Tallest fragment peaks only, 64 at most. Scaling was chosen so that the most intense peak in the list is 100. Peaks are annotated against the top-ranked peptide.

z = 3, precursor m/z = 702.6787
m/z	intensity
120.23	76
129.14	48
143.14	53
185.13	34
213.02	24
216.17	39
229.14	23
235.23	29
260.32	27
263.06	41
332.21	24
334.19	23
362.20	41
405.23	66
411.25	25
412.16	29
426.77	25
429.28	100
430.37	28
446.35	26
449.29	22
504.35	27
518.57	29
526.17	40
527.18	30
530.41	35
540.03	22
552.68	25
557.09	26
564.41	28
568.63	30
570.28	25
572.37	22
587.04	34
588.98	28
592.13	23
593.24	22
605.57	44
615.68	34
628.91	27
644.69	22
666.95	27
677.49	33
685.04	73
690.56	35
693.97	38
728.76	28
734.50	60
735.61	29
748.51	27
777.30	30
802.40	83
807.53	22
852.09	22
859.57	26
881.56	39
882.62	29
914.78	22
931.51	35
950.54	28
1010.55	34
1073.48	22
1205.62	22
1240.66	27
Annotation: y3 at 332.21, y4 at 429.28, y5 at 530.41, y6 at 677.49, y7 at 734.50, y8 at 881.56, y9 at 1010.55, y10++ at 570.28, y11 at 1240.66, y12++ at 685.04, y13++ at 728.76, b2 at 143.14, b4 at 405.23, b5 at 504.35, y1-H2O at 129.14, y4-H2O at 411.25, b9-NH3 at 950.54, b10-H2O++ at 540.03, imm. F at 120.23, y4 M+1 at 430.37, y7 M+1 at 735.61
Sequence: AAFDVFSKTEEFGFTPNAK [confident, 99%]
Mods: none; Error: +1.8 ppm; Intensity explained: 41%; Bonds covered: 14 of 18; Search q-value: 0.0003

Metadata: The sample was sourced from Arabidopsis thaliana. Sample conditions: treatment: CLE45 peptide; material: seedlings; dose: 20 nM; time: 2 h treatment; extract: anti-GFP immunoprecipitate, MAKR5 gel band 60-100 kDa. The digest was prepared with trypsin. Data were collected on Orbitrap Fusion. Fragment m/z values are accurate only to about 0.5.